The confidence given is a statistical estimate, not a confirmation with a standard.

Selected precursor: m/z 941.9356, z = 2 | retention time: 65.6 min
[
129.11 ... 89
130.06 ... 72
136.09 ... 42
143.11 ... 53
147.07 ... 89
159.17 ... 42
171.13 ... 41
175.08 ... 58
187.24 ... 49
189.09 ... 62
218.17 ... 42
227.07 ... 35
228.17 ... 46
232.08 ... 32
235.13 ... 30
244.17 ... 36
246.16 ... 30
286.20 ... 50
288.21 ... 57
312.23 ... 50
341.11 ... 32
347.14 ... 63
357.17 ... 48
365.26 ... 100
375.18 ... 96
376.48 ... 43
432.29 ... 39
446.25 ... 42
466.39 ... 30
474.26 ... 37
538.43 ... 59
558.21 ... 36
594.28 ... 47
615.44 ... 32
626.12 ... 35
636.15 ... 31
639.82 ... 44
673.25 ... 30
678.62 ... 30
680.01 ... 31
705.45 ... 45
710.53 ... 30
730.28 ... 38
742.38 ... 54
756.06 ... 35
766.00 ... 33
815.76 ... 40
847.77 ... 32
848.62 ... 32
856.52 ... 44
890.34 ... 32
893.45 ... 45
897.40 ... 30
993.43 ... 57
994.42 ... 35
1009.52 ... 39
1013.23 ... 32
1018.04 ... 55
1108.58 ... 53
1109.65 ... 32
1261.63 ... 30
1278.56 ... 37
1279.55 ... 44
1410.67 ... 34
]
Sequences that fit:
- STGEVMGIDHDFGTAFAK [99%]
Precursor error: -0.0 ppm
Bond coverage: 11 of 17
Source protein: Carbamoyl phosphate synthase large chain (carB, A0QWS5)
Taxon: Mycolicibacterium smegmatis
Fragment annotation: 147.07 (y1+) | 365.26 (y3+) | 594.28 (y6+) | 856.52 (y8+) | 993.43 (y9+) | 1108.58 (y10+) | 1278.56 (y12+) | 639.82 (y12++) | 705.45 (y13++) | 189.09 (b2+) | 246.16 (b3+) | 375.18 (b4+) | 474.26 (b5+) | 890.34 (b9+) | 129.11 (y1-H2O+) | 171.13 (b2-H2O+) | 228.17 (b3-H2O+) | 357.17 (b4-H2O+) | 218.17 (y2+ or a3+) | 347.14 (y3-H2O+ or a4+) | 1261.63 (y12-NH3+ or a12+) | 994.42 (y9+ isotope) | 1109.65 (y10+ isotope)

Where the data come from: Origin (species): Mycolicibacterium smegmatis. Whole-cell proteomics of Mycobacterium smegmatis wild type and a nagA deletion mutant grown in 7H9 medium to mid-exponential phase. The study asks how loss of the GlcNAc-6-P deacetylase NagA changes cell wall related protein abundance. Experimental condition: material: whole cells; medium: Middlebrook 7H9; time: mid-exponential phase (OD600 0.8); genotype: wild type. Digestion enzyme: trypsin. What were the spectra measured on? Orbitrap Fusion. Fragments were measured at unit resolution, so match them within 0.5 m/z.